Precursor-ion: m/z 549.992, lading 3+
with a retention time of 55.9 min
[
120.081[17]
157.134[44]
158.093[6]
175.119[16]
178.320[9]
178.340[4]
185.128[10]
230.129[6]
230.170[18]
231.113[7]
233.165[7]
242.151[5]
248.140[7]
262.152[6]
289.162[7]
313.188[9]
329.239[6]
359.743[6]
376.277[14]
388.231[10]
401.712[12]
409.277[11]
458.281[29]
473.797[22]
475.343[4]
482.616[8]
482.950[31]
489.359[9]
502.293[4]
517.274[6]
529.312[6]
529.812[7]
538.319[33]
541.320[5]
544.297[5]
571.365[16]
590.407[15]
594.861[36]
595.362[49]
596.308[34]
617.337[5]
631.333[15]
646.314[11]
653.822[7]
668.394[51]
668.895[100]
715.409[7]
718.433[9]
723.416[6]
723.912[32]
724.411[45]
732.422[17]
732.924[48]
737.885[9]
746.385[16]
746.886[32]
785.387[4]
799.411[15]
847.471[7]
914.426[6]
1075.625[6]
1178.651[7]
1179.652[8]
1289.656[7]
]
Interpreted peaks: 120.081 -> F immonium | 157.134 -> a(2)+ | 158.093 -> y(1)-NH3+ | 175.119 -> y(1)+ | 185.128 -> b(2)+ | 230.170 -> cleaved tag | 262.152 -> y(2)+ | 313.188 -> b(3)+ | 359.743 -> y(4)++ | 409.277 -> y(5)++ | 473.797 -> y(6)++ | 529.312 -> y(7)-H2O++ | 529.812 -> y(7)-NH3++ | 538.319 -> y(7)++ | 594.861 -> y(8)++ | 595.362 -> y(8)++ iso1 | 668.394 -> y(9)++ | 723.416 -> y(10)-H2O++ | 723.912 -> y(10)-NH3++ | 724.411 -> y(10)-NH3++ iso1 | 732.422 -> y(10)++ | 1075.625 -> y(7)+
Best hit: ALQFLEEVK(tmt)VSR
Confidence: high
Formula: C72[13C]4H127N18[15N]O21; Calculated mass: 1646.9558 Da; Cleavages seen: 9 of 11; Source protein: T-complex protein 1 subunit zeta (CCT6A, P40227); Residues: 130-141; Organism: Homo sapiens; Residues the ladder does not order: A1-L2, K9-V10

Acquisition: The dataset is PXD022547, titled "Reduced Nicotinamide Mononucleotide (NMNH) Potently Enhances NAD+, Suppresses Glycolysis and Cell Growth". Species of origin: Homo sapiens. Experimental condition: material: cultured cells. The proteins underwent trypsin digestion. Tandem mass spectra were obtained on Orbitrap Fusion Lumos by means of HCD fragmentation.